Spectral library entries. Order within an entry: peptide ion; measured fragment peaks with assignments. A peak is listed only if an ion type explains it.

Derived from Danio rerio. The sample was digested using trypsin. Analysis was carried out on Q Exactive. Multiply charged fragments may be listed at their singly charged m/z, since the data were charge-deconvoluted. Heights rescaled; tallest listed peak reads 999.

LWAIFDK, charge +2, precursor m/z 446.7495
• 593.328, 999 [y5]
• 409.208, 786 [y3]
• 272.175, 564 [a2]
• 262.140, 528 [y2]
• 779.406, 382 [y6]
• 147.113, 346 [y1]
• 159.092, 310 [W immonium]
• 300.170, 283 [b2]
• 185.128, 271 [int. AI]
• 157.133, 240 [int. AI-CO]
• 120.081, 238 [F immonium]
• 258.123, 204 [int. WA]
• 522.292, 202 [y4]
• 129.102, 199 [y1-H2O]
• 371.208, 134 [b3]
• 130.086, 123 [y1-NH3]
• 762.379, 87 [y6-NH3]
• 244.129, 74 [y2-H2O]
• 245.113, 34 [y2-NH3]
• 391.196, 34 [y3-H2O]
• 230.129, 31 [int. WA-CO]
• 332.197, 24 [int. AIF]
• 376.186, 23 [int. IFD]
Conf.: high
Not ruled out: IWALFDK, very low

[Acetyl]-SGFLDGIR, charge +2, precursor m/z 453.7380
• 120.081, 999 [F immonium]
• 573.334, 446 [y5]
• 345.224, 390 [y3]
• 460.251, 294 [y4]
• 177.102, 223 [int. GF-CO]
• 175.119, 190 [y1]
• 777.428, 86 [y7]
• 169.061, 76 [b2-H2O]
• 102.055, 67 [a1]
• 306.145, 65 [a3]
• 334.139, 64 [b3]
• 205.097, 50 [int. GF]
• 143.118, 45 [int. GI-CO]
• 720.403, 43 [y6]
• 158.092, 42 [y1-NH3]
• 130.050, 32 [b1]
• 171.112, 23 [int. GI]
• 443.224, 23 [y4-NH3]
• 328.196, 21 [y3-NH3]
• 271.174, 20 [y2-NH3]
• 316.130, 18 [b3-H2O]
Conf.: very high